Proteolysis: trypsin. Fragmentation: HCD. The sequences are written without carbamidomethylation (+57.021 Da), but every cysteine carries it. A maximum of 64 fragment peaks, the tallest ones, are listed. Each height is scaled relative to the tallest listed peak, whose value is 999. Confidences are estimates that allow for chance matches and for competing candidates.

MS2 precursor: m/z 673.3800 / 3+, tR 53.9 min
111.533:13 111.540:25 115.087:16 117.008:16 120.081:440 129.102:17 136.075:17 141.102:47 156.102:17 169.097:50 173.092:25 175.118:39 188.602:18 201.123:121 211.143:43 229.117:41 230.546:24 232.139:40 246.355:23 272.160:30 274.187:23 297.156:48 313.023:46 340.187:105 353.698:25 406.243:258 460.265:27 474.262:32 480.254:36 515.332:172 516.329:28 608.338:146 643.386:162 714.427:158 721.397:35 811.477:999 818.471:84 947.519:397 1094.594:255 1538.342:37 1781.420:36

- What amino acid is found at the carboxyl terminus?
  Residue: arginine (R).

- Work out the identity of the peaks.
  175.118 = y1 +R, 232.139 = y2 +G, 515.332 = y5 +GLL, 643.386 = y6 +Q, 714.427 = y7 +A, 811.477 = y8 +P, 406.243 = y8 2+, 608.338 = b6, 818.471 = b8 +PL, 947.519 = b9 +E, 474.262 = b9 2+, 1094.594 = b10 +F, 169.097 = b2-NH3, 211.143 = internal PL, 297.156 = internal PAQ, 340.187 = internal PLE, 120.081 = immonium F

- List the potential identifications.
  1. KGPEPVPLEFIPAQGLLGR (prob. 90%)

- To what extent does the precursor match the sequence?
  Theoretical m/z = 673.3860, thus error = -8.8 ppm.

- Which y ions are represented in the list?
  y1, y2, y5, y6, y7 and y8.

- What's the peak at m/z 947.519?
  The peak at m/z 947.519 comes from b9, that is, the first 9 residues (KGPEPVPLE), charge 1+.

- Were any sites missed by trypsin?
  1, namely after K1.